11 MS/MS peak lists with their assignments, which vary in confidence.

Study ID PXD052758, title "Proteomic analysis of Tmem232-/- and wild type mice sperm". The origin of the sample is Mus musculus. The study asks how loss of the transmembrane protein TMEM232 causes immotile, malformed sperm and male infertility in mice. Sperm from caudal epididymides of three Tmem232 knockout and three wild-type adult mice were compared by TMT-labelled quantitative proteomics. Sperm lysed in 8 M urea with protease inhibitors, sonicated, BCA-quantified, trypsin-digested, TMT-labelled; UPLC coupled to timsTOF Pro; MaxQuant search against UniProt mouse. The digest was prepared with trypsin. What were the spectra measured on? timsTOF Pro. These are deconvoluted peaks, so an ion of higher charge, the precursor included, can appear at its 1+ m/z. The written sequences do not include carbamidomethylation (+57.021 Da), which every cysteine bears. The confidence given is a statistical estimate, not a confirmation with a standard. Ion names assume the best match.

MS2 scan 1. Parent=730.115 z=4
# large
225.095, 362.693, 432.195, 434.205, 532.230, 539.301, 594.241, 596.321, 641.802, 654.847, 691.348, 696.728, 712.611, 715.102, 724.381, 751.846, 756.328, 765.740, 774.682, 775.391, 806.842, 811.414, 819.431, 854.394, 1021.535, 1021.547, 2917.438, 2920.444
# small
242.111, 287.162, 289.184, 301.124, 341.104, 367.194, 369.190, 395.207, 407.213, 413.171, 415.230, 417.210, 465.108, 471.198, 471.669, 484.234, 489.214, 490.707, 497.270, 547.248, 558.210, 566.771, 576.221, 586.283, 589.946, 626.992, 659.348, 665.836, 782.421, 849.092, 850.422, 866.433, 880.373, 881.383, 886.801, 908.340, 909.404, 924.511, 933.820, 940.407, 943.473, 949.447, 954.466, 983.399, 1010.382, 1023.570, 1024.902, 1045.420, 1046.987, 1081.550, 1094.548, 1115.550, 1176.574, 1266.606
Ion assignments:
mz,ion
2917.438,precursor
811.414,y8
596.321,y6
819.431,y16++
724.381,y7
1021.547,y10
775.391,y15-NH3++
539.301,y5
756.328,b14++
362.693,y7++
849.092,y24+++
850.422,b25+++
242.111,b3-H2O
924.511,y9
1094.548,y21++
1266.606,b25-NH3++
Proposed peptide: ASTIGHYDINAHACVTGKPISQGGIHGR
ID confidence: probable
Theoretical neutral mass: 2916.4413 Da | Cleavage: one end was not made by the enzyme

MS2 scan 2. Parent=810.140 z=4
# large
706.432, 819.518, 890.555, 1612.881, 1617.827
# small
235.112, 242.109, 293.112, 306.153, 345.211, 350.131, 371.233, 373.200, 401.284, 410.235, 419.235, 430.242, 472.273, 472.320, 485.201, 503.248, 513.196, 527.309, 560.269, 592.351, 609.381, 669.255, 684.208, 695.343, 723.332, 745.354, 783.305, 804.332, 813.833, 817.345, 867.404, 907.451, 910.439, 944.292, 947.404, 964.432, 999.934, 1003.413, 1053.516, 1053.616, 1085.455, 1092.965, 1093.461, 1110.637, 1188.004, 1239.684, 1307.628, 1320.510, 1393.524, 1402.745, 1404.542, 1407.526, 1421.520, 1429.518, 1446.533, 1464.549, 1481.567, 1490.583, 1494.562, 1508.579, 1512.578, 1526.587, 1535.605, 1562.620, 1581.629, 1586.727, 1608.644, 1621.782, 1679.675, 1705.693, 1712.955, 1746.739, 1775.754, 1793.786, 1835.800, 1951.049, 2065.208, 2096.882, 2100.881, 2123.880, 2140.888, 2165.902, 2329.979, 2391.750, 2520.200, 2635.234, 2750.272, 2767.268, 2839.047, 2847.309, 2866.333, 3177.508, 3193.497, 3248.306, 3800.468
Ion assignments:
mz,ion
706.432,y6
819.518,y7
1612.881,y14
890.555,y8
609.381,y5
1110.637,y10
472.320,y4
1402.745,y12
1239.684,y11
345.211,y6-NH3++
1093.461,b21++ M+1
1835.800,b18
373.200,b4
1053.616,y9
723.332,int. PIYEGY
1508.579,b15-H2O
560.269,int. PIYEG
503.248,int. PIYE
1407.526,b14-H2O
1092.965,b21++
350.131,int. YEG
999.934,b19++
2847.309,y26-H2O
419.235,int. ALPH
401.284,y3
804.332,b16-H2O++
293.112,int. YE
1526.587,b15
306.153,int. PHA
242.109,b3-H2O
527.309,y9++
2329.979,b22-H2O
472.273,b5
513.196,int. YEGY
592.351,y5-NH3
Proposed peptide: TTGIVM[Oxidation]DSGDGVTHTVPIYEGYALPHAILR with a calcium ion in place of two protons (+37.947 Da); the site is not settled
ID confidence: possible

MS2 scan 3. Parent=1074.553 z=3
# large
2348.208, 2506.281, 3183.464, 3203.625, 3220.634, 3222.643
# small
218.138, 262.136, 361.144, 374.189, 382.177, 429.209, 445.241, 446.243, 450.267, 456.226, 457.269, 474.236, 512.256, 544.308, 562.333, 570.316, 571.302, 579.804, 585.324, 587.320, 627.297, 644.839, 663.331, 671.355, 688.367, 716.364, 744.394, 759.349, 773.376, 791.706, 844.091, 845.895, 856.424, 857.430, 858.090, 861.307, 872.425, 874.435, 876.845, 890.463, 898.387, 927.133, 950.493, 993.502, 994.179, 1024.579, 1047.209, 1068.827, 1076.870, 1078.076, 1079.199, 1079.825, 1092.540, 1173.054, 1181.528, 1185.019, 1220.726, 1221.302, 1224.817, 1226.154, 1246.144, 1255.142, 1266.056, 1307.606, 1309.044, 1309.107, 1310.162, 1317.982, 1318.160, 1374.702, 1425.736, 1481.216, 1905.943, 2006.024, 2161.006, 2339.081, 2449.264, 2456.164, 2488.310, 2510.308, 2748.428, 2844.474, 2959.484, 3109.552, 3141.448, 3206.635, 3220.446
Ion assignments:
mz,ion
2348.208,y23
2506.281,y25
1318.160,y26++
587.320,b5
2959.484,y29-H2O
874.435,b8
2748.428,y27
474.236,b4
716.364,b6
1905.943,y19
773.376,b7
950.493,y28+++
2488.310,y25-H2O
456.226,b4-H2O
856.424,b8-H2O
890.463,y9
446.243,a4
1374.702,y27++
2449.264,y24
688.367,a6
262.136,y2
445.241,int. TPVF
663.331,y13++
Proposed peptide: LMQTLEGTPVFVHAGPFANIAHGNSSVLADK
ID confidence: probable
Theoretical neutral mass: 3220.6339 Da | Cleavage: one end was not made by the enzyme

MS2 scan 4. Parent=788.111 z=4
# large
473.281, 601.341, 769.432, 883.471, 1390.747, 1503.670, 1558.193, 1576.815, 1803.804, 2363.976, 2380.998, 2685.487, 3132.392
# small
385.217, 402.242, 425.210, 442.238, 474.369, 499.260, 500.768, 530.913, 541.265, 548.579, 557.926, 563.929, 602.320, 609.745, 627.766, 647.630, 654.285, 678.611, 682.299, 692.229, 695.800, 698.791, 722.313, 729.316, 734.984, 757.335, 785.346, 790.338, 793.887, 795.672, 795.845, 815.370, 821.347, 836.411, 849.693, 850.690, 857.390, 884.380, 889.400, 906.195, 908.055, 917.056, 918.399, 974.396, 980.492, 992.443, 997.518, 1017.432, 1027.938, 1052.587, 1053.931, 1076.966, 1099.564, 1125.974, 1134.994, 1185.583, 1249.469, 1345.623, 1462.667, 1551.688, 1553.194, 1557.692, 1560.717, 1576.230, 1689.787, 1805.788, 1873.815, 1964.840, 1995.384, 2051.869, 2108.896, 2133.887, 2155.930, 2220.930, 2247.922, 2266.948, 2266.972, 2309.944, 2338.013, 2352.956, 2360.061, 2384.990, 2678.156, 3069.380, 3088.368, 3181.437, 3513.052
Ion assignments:
mz,ion
769.432,y7
2380.998,b20
883.471,y8
1503.670,b12
473.281,y4
601.341,y5
2363.976,b20-NH3
997.518,y9
1964.840,b16
2266.948,b19
2051.869,b17
442.238,y8++
1689.787,b14
402.242,y3
385.217,y7++
695.800,b11++
722.313,y13-NH3++
815.370,y15-NH3++
795.845,b13++
1017.432,b17-H2O++
541.265,y10-NH3++
980.492,y9-NH3
974.396,b16-NH3++
1345.623,y12
992.443,b26+++
499.260,y9++
1076.966,b18++
530.913,b13+++
1185.583,y11
563.929,b14+++
Proposed peptide: M[Oxidation]KGQCEKCQE[Dehydrated]ILSVDCSTNNPAQANLR
ID confidence: possible
Not ruled out: M[Oxidation]KGQCE[Dehydrated]KCQEILSVDCSTNNPAQANLR (possible)
Positional isomers that this scan does not fully resolve.

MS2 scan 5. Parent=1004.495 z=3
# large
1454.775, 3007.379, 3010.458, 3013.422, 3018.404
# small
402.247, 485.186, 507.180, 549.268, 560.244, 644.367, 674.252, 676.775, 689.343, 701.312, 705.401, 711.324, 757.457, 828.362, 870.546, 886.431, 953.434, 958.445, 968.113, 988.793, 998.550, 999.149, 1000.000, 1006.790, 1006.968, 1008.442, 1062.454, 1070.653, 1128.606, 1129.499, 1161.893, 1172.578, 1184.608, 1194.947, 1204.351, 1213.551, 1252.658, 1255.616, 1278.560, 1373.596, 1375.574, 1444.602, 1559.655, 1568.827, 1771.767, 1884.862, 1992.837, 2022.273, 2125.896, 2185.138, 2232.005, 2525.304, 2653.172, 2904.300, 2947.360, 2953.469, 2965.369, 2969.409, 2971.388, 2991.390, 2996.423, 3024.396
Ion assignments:
mz,ion
870.546,y7
644.367,y5
402.247,y3
757.457,y6
1070.653,y9
1444.602,b13
1213.551,b11
560.244,b5
1062.454,b20-H2O++
828.362,b15++
1373.596,b12
Proposed peptide: KDCVGPEVEQACANPDNGSIILLENLR
ID confidence: probable
Theoretical neutral mass: 3010.4488 Da | Cleavage: one end was not made by the enzyme

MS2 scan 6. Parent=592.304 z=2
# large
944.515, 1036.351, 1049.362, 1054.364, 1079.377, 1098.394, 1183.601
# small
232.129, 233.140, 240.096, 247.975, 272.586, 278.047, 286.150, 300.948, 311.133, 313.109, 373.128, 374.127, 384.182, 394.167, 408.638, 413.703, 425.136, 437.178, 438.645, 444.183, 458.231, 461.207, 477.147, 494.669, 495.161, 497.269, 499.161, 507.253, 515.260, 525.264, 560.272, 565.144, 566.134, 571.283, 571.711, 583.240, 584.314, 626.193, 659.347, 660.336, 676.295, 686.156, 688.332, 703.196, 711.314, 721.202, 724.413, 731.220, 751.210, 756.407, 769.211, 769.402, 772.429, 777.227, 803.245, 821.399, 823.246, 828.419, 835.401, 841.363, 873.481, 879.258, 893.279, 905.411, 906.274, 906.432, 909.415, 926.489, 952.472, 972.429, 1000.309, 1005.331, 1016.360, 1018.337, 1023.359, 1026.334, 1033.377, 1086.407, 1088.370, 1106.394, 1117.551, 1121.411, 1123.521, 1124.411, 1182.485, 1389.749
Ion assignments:
mz,ion
1183.601,precursor
944.515,y10
873.481,y9
394.167,b4-H2O
461.207,y5
772.429,y8
560.272,y6
525.264,b5
497.269,a5
507.253,b5-H2O
952.472,b10
659.347,y7
311.133,b3
444.183,y5-NH3
926.489,y10-H2O
240.096,b2
Proposed peptide: QE[Dehydrated]ATLVVGGDGR
ID confidence: probable
Theoretical neutral mass: 1182.5993 Da

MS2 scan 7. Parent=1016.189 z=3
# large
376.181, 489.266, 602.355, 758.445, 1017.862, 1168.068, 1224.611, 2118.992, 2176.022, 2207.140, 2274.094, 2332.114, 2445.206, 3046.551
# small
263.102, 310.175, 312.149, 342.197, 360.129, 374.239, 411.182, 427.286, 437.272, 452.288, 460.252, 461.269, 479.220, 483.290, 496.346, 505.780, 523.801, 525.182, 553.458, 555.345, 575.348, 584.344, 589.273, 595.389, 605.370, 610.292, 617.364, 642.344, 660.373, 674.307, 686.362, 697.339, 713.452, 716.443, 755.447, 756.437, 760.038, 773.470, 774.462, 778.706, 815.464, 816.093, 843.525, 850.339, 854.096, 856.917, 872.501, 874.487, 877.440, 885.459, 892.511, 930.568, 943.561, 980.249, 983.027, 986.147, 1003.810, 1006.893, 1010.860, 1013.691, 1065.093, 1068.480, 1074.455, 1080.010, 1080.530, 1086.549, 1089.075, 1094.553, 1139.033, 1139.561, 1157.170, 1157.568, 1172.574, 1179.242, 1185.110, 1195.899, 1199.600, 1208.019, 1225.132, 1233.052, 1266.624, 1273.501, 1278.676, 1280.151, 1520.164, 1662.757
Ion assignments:
mz,ion
2332.114,y21
3046.551,precursor
2176.022,y19
2445.206,y22
602.355,b5
376.181,b3
489.266,b4
2118.992,y18
2274.094,b21-H2O
263.102,b2
1157.568,y21-H2O++
892.511,y7
452.288,int. PLLQ
755.447,y6
856.917,y14++
874.487,y7-H2O
1086.549,y9-H2O
1080.010,y19-NH3++
584.344,b5-H2O
Proposed peptide: FDLLILGVGPDGHTCSLFPDHPLLQER
ID confidence: probable
Theoretical neutral mass: 3045.5382 Da | Cleavage: one end was not made by the enzyme

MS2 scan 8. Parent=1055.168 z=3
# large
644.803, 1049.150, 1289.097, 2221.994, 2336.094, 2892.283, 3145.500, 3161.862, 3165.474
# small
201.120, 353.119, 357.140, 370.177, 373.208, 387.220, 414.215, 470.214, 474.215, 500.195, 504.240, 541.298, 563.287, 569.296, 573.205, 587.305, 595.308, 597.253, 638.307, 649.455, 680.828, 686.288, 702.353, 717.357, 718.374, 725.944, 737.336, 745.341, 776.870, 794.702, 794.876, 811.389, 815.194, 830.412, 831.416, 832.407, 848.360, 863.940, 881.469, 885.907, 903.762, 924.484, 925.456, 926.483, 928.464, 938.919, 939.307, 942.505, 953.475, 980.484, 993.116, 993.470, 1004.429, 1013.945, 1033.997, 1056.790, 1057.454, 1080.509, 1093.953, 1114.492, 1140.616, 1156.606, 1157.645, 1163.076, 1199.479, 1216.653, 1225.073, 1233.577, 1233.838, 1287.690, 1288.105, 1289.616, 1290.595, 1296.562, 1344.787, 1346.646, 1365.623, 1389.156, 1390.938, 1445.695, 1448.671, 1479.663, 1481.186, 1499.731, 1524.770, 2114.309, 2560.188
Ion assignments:
mz,ion
644.803,y11++
2221.994,y19
1049.150,precursor-H2O+++
2892.283,y25
1289.097,y22++
587.305,b6
942.505,b9
1004.429,y17++
569.296,b6-H2O
2560.188,y22-NH3
1389.156,y24++
925.456,b9-NH3
811.389,b8-H2O
1156.606,b11
1288.105,b23++
924.484,b9-H2O
474.215,b5
938.919,y16++
Proposed peptide: AVTDSINQLITMCTQQAPGQKECDN[Deamidated]ALR
ID confidence: likely
Not ruled out: AVTDSINQLITMCTQQAPGQ[Deamidated]KECDNALR (unlikely)
Positional isomers that this scan does not fully resolve.

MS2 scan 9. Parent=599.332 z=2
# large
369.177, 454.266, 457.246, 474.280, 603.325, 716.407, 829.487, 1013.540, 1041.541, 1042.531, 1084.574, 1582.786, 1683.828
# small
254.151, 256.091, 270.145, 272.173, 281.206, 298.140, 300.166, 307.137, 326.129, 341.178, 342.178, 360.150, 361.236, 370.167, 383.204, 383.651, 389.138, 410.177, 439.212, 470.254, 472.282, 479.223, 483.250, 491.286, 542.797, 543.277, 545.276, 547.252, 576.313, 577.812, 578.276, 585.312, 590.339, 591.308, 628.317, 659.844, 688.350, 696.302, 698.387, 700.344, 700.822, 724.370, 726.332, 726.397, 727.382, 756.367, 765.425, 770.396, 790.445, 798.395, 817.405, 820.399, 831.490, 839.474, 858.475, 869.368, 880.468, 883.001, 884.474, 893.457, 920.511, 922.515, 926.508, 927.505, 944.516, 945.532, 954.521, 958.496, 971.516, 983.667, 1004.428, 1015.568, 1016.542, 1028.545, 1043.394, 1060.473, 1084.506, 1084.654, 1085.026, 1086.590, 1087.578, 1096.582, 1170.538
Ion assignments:
mz,ion
716.407,y5
1013.540,y8
1084.574,y9
829.487,y6
603.325,y4
474.280,y3
369.177,b4
256.091,int. AS[Dehydrated]D
298.140,int. S[Dehydrated]DL
542.797,y9++
698.387,y5-H2O
585.312,y4-H2O
944.516,y7
927.505,y7-NH3
926.508,y7-H2O
254.151,b3
Proposed peptide: LAS[Dehydrated]DLLEWIR
ID confidence: likely
Not ruled out: LASD[Dehydrated]LLEWIR (unlikely)
Positional isomers that this scan does not fully resolve.

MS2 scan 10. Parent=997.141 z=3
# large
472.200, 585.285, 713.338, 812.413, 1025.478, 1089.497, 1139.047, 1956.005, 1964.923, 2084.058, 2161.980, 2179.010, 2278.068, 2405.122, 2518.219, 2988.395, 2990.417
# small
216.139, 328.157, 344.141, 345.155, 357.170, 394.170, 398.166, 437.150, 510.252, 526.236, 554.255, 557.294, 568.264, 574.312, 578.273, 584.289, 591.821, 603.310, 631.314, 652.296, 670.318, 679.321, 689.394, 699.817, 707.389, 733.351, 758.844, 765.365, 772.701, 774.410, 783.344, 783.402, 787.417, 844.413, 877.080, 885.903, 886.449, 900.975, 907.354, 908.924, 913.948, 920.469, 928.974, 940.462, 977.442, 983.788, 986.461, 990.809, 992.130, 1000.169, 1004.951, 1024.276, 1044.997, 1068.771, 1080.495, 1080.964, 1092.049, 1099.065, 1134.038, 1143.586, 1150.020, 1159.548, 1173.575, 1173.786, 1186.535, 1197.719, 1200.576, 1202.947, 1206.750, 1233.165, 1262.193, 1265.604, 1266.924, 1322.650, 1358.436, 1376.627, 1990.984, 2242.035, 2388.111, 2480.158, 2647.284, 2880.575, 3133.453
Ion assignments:
mz,ion
2405.122,y21
2518.219,y22
1025.478,y18++
812.413,b7
713.338,b6
1089.497,y19++
1139.047,y20++
585.285,b5
472.200,b4
2388.111,y21-NH3
631.314,y10++
1376.627,y11
557.294,a5
568.264,b5-NH3
940.462,b8
1173.575,y9-NH3
908.924,y16-NH3++
344.141,b3
1080.495,y19-H2O++
Proposed peptide: N[Deamidated]DLQLQVQSEADSLADAEERCDQLIK
ID confidence: probable
Theoretical neutral mass: 2988.3982 Da

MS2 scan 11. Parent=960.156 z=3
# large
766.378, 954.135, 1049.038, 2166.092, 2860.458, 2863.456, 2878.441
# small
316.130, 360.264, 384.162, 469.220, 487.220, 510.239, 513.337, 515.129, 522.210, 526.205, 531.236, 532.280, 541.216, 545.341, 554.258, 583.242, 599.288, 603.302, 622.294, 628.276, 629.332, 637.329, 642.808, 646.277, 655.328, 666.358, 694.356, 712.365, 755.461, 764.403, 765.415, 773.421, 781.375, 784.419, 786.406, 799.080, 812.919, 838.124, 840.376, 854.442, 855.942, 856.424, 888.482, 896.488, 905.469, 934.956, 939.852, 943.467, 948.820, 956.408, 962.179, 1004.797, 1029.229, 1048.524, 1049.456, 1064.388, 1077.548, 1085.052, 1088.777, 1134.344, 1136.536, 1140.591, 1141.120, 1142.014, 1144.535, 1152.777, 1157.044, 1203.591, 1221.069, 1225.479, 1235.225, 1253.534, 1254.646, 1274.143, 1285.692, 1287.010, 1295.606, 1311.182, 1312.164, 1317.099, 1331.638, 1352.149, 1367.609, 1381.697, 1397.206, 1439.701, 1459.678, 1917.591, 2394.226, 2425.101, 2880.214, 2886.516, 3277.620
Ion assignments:
mz,ion
2878.441,precursor
954.135,precursor-H2O+++
766.378,b7-NH3
1048.524,y20++
1140.591,y22++
2394.226,y23
934.956,y18++
896.488,b8
603.302,y5
712.365,b6
694.356,b6-H2O
855.942,y16++
532.280,y4
1311.182,y25++
599.288,b5
773.421,y7
1439.701,y13
Proposed peptide: QENLNLALNSASAIGCHVVNIGAEDLR
ID confidence: probable
Theoretical neutral mass: 2877.4403 Da | Cleavage: one end was not made by the enzyme